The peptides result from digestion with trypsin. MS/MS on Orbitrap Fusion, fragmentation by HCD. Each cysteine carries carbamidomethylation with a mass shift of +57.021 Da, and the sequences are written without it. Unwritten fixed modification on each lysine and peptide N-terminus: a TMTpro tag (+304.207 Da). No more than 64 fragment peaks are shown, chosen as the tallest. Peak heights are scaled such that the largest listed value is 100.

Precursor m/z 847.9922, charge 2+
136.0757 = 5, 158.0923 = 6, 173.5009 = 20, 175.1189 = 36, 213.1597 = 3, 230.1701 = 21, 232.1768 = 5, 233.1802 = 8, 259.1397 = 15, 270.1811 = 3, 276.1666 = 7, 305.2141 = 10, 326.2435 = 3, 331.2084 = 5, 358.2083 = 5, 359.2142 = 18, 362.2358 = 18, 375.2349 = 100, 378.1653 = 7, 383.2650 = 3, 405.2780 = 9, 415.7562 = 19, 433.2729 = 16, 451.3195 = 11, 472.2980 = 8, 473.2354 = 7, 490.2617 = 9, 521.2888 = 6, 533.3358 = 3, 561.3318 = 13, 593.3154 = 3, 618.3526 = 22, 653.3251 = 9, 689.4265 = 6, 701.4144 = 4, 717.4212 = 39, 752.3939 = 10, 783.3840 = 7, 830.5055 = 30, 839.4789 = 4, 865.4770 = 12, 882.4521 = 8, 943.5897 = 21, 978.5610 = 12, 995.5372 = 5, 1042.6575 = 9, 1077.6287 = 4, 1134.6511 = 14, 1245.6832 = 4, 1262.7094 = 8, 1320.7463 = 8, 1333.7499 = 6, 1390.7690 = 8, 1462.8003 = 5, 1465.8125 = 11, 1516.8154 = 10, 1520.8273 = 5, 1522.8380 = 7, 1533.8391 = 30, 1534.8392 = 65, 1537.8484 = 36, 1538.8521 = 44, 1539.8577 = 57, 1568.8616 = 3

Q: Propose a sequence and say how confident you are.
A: GAQGVILVYDVTR - 99%

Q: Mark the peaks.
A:
y1+: 175.12
y2+: 276.17
y3+: 375.23
y4+: 490.26
y5+: 653.33
y6+: 752.39
y7+: 865.48
y8+: 978.56
y9+: 1077.63
y10+: 1134.65
y11+: 1262.71
y12+: 1333.75
b1+: 362.24
b2+: 433.27
b3+: 561.33
b4+: 618.35
b5+: 717.42
b6+: 830.51
b7+: 943.59
b8+: 1042.66
b10+: 1320.75
y1-NH3+: 158.09
y2-NH3+: 259.14
y3-NH3+: 358.21
y4-NH3+: 473.24
y11-NH3+: 1245.68
a2+: 405.28
a3+: 533.34
a5+: 689.43
parent-NH3++: 839.48
int VI: 213.16
int GVI: 270.18
int VIL: 326.24
int VYD: 378.17
int GVIL: 383.27
immonium Y: 136.08
whole tag: 305.21

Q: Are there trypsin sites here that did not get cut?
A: There are none.